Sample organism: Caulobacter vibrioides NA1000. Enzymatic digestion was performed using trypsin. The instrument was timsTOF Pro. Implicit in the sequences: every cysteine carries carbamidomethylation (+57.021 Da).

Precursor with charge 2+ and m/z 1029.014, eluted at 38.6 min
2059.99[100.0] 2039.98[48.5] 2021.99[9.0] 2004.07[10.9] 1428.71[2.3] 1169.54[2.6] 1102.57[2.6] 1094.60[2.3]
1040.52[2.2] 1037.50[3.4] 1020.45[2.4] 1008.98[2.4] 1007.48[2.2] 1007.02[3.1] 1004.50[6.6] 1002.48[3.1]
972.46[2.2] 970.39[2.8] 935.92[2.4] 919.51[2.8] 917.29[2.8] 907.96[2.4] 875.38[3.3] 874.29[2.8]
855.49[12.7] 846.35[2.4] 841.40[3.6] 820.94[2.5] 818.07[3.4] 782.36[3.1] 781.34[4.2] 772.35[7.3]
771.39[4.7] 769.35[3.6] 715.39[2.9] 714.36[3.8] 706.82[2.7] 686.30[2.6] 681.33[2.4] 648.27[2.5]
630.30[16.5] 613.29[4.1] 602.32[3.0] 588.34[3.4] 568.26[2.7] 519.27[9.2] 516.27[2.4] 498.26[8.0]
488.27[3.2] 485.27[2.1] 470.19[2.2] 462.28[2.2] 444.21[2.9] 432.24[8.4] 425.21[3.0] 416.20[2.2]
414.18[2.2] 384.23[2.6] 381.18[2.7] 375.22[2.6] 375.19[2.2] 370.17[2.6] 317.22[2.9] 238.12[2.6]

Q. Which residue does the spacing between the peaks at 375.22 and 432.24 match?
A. The match is glycine (G): gap 57.02, residue mass 57.02.

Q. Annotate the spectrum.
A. 375.22 is y3 | 432.24 is y4 | 488.27 is a5 | 498.26 is b5-H2O | 516.27 is b5 | 519.27 is y5 | 613.29 is b6-NH3 | 630.30 is b6 | 714.36 is y13++ | 771.39 is y14++ | 820.94 is y15++ | 841.40 is b8 | 907.96 is y17++ | 972.46 is y18++ | 1037.50 is b10-NH3 | 1102.57 is y10

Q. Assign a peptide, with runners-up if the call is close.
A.
- LESSVNPNNVAWNISGDIK (99%)

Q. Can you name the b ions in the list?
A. b5, b6 and b8.

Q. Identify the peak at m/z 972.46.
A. The ion y18++ gives the peak at m/z 972.46; it corresponds to the last 18 residues (ESSVNPNNVAWNISGDIK), charge 2+.

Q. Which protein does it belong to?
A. Carboxypeptidase Q (CCNA_02627, A0A0H3CB13), residues 244 to 262.